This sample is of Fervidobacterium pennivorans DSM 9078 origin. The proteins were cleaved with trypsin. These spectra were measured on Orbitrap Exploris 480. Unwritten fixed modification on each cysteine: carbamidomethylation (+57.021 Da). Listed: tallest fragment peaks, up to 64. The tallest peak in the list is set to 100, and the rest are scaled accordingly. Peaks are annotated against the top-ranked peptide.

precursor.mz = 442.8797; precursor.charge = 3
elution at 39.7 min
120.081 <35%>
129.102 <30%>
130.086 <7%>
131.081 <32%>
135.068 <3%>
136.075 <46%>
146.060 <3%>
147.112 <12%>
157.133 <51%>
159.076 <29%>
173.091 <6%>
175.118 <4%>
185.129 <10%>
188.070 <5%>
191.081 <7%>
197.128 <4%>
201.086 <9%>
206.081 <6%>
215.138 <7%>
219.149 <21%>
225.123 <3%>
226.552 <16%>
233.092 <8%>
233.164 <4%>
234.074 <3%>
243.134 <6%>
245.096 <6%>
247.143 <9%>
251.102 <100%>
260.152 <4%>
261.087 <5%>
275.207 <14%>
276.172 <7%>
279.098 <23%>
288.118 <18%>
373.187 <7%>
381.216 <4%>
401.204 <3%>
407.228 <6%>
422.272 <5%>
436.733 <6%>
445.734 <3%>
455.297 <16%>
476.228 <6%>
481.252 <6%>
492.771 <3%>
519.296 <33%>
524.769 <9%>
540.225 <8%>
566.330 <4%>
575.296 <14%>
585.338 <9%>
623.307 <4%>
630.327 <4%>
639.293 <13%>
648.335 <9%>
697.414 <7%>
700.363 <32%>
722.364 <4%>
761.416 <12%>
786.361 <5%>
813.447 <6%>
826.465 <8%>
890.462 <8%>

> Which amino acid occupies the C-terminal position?
Lysine, i.e. K.

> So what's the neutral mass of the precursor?
A neutral mass of 1325.617 Da follows from (m/z − 1.00728) × 3.

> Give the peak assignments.
147.112 → y1 +K
275.207 → y2 +K
519.296 → y4 +PM[Oxidation]
260.152 → y4++
648.335 → y5 +E
761.416 → y6 +L
381.216 → y6++
890.462 → y7 +E
445.734 → y7++
481.252 → y8++ +A
524.769 → y9++ +S
279.098 → b2 +DY
129.102 → y1-H2O
130.086 → y1-NH3
455.297 → y4-CH4SO
630.327 → y5-H2O
826.465 → y7-CH4SO
436.733 → y7-H2O++
492.771 → y9-CH4SO++
261.087 → b2-H2O
251.102 → a2
288.118 → internal SAE
373.187 → internal PM[Oxidation]K
401.204 → internal SAEL
136.075 → immonium Y

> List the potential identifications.
1. DYSAELEPM[Oxidation]KK - 99%

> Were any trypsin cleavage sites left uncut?
1, C-terminal to K10.

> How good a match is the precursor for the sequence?
A theoretical m/z of 442.8797 puts the error at 0.0 ppm.

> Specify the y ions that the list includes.
y1, y2, y4, y5, y6, y7, y8 and y9.

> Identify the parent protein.
Uncharacterized protein (Ferpe_1343, H9UD27), residues 606 to 616.